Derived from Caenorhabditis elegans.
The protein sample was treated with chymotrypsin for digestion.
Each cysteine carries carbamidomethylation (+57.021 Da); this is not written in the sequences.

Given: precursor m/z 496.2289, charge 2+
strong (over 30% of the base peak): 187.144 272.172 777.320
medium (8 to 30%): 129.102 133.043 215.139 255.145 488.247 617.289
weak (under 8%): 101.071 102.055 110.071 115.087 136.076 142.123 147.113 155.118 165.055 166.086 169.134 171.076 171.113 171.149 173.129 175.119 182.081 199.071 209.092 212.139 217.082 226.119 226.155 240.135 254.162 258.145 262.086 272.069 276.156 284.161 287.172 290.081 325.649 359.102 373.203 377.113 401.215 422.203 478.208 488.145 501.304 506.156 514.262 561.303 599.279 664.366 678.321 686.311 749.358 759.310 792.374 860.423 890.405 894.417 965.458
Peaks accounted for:
m/z 175.119: y1 +R
m/z 272.172: y2 +P
m/z 401.215: y3 +E
m/z 488.247: y4 +S
m/z 617.289: y5 +E
m/z 777.320: y6 +C
m/z 890.405: y7 +I
m/z 215.139: b2 +TI
m/z 254.162: y2-H2O
m/z 255.145: y2-NH3
m/z 599.279: y5-H2O
m/z 759.310: y6-H2O
m/z 187.144: a2
m/z 199.071: internal ES-H2O
m/z 217.082: internal ES
m/z 262.086: internal CE-CO
m/z 272.069: internal CE-H2O
m/z 290.081: internal CE
m/z 359.102: internal CES-H2O
m/z 377.113: internal CES
m/z 506.156: internal CESE
m/z 102.055: imm. E
m/z 133.043: imm. C(cam)
Likeliest peptide: TICESEPR 99%
Theoretical neutral mass: 990.4440 Da
Intensity explained: 74%
Bond coverage: 7 of 7
Observed mass: 990.443 Da
Residues the ladder does not order: none